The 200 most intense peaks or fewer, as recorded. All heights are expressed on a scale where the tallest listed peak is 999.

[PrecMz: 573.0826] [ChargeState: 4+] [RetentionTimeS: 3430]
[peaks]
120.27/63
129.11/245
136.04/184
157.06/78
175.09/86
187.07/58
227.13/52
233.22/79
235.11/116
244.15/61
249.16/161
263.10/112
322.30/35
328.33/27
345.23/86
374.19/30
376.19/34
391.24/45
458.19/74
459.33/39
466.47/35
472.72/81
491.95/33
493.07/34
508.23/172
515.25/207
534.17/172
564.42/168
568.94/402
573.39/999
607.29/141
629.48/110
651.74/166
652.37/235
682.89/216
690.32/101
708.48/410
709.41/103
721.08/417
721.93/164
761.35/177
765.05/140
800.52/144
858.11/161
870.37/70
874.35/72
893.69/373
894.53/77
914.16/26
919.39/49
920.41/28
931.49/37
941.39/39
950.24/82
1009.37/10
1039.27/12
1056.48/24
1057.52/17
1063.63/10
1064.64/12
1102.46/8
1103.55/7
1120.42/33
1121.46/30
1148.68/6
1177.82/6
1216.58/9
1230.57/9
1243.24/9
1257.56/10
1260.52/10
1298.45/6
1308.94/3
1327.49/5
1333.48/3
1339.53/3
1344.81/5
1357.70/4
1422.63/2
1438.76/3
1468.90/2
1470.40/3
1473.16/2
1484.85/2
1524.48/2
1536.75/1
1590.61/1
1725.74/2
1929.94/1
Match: KDFIADAILSRKPQVVGIYR, probability 99%
Observed mass: 2288.301 Da | Residues whose order the peaks leave open: S10-R11, P13-V15, G17-Y19
Annotated peaks: 175.09 is y_1, 508.23 is y_4, 607.29 is y_5, 931.49 is y_8, 466.47 is y_8 2+, 652.37 is y_11 2+, 708.48 is y_12 2+, 472.72 is y_12 3+, 765.05 is y_13 2+, 800.52 is y_14 2+, 534.17 is y_14 3+, 858.11 is y_15 2+, 893.69 is y_16 2+, 950.24 is y_17 2+, 682.89 is y_18 3+, 721.08 is y_19 3+, 244.15 is b_2, 391.24 is b_3, 690.32 is b_6, 761.35 is b_7, 874.35 is b_8, 1230.57 is b_11, 157.06 is y_1-H2O, 227.13 is b_2-NH3, 374.19 is b_3-NH3, 1056.48 is b_10-H2O, 120.27 is F immonium, 136.04 is Y immonium

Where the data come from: Enzymatic digestion was performed using trypsin. Instrument and fragmentation method: Orbitrap Fusion, HCD. Low-resolution MS/MS; allow 0.5 m/z on fragment masses.